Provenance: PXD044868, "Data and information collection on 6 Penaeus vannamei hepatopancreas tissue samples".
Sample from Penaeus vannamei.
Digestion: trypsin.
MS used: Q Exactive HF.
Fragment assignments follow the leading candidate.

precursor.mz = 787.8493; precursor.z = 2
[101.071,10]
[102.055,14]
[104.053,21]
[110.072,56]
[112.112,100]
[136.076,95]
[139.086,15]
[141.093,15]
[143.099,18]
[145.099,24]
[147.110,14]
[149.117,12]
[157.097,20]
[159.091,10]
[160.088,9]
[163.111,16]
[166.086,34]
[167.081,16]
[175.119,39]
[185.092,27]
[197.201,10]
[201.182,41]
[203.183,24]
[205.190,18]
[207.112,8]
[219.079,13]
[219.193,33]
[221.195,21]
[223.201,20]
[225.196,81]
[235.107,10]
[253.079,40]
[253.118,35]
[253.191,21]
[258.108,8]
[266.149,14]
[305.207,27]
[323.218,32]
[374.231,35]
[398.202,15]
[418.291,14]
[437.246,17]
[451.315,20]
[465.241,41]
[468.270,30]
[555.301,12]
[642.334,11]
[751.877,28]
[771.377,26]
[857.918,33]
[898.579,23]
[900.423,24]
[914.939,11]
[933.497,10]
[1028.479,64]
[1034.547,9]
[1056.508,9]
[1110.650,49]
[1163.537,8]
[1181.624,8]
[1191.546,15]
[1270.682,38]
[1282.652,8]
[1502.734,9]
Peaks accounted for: 101.071 imm. Q, 102.055 imm. E, 104.053 imm. M, 136.076 imm. Y, 166.086 y1, 235.107 y2-H2O, 253.118 y2, 468.270 b1, 555.301 b2, 642.334 b3, 771.377 b4, 900.423 b5, 1028.479 b6, 1191.546 b7
Potential peptides:
  (itraq8)-YSSEEQYMSF (0.99)
Modifications: an iTRAQ 8-plex tag on the N-terminus; Formula: C63[13C]7H99N14[15N]O24S; Calculated monoisotopic mass: 1573.6913 Da; Mass error: -4.6 ppm; Explained intensity: 25%; Bonds covered: 9 of 9; Neutral mass: 1573.684 Da; Specificity: one end was not made by the enzyme; Order not fixed by the main ion series: none